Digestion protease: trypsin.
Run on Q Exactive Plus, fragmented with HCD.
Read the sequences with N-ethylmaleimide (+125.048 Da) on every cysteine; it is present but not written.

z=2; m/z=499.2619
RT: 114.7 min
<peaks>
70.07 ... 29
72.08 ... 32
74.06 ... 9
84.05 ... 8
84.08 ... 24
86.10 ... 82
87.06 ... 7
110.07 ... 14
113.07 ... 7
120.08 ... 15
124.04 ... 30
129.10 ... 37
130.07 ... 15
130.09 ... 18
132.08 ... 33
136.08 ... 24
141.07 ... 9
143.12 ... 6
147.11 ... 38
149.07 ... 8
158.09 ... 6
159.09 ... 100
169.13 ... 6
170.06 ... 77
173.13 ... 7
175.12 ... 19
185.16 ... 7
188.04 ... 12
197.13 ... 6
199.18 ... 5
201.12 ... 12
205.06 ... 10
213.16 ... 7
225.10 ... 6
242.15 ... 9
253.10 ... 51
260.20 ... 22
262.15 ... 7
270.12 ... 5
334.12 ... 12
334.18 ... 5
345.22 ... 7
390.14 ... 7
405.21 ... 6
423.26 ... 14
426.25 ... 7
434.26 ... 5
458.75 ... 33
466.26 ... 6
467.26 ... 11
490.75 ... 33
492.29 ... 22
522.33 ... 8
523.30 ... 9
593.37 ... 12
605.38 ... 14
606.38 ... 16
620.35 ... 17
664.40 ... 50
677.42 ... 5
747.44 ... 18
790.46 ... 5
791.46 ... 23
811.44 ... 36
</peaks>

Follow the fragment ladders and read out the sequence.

Precursor at m/z 499.2619 and 2+, hence neutral mass 996.509 Da.

We read the y series from the C-terminus, starting from water plus a proton (19.018):
y1 147.11: +128.09 = K
y2 260.20: +113.09 = L/I
y3 423.26: +163.06 = Y
y4 522.33: +99.07 = V
y5 593.37: +71.04 = A
y6 664.40: +71.03 = A
y7 811.44: +147.04 = M(+15.99)
Taking the last y ion from MH+ leaves 186.08 = W

The peptide matched here is WM[+15.9949]AAVYLK; its mass is calculated as 996.510 Da. These steps cannot tell L from I.

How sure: 99%
Labelled peaks: 159.09 immonium W | 86.10 immonium L/I | 664.40 y6 | 147.11 y1 | 129.10 y1-H2O | 811.44 y7 | 490.75 p-NH3 2+ | 72.08 immonium V | 84.08 immonium K-NH3 | 136.08 immonium Y | 260.20 y2 | 747.44 y7-CH4SO | 130.09 y1-NH3 | 423.26 y3 | 334.12 b2 | 593.37 y5 | 467.26 p-CH4SO 2+ | 242.15 internal AAV | 522.33 y4 | 405.21 internal AAVY | 270.12 b2-CH4SO | 334.18 internal AVY